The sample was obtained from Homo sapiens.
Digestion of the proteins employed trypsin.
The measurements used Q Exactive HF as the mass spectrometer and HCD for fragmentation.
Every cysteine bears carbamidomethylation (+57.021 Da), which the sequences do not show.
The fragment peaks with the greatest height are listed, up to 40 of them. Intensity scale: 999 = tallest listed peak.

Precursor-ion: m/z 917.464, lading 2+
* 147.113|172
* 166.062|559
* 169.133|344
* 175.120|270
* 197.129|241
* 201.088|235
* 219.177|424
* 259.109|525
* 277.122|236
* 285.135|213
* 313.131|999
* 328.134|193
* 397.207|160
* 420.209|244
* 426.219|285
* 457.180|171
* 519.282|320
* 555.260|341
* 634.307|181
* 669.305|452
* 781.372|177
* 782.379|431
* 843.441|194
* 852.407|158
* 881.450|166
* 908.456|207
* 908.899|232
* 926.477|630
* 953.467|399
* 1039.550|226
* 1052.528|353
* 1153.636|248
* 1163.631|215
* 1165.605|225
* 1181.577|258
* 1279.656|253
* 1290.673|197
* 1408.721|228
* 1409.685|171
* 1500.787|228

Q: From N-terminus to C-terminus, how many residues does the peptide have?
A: The peptide has 16 residues.

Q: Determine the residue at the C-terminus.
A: K (lysine).

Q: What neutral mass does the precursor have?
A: 1832.913 Da, the result of (m/z minus 1.00728) times 2.

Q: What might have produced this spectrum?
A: (+27.99)-HFLENLVTAFDVGSEK 90%

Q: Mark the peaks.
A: {"147.113": "y1", "166.062": "b1", "285.135": "a2", "313.131": "b2", "420.209": "y4", "426.219": "b3", "519.282": "y5", "555.260": "b4", "634.307": "y6", "669.305": "b5", "781.372": "y7", "782.379": "b6", "852.407": "y8", "881.450": "b7", "908.456": "precursor-H2O++", "953.467": "y9", "1052.528": "y10", "1165.605": "y11", "1279.656": "y12", "1408.721": "y13"}

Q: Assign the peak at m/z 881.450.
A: m/z 881.450 is identified as b7, representing the first 7 residues (HFLENLV), charge 1+.

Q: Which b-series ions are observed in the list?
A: b1, b2, b3, b4, b5, b6 and b7.

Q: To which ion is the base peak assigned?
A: m/z 313.131 is identified as b2, representing the first 2 residues (HF), charge 1+.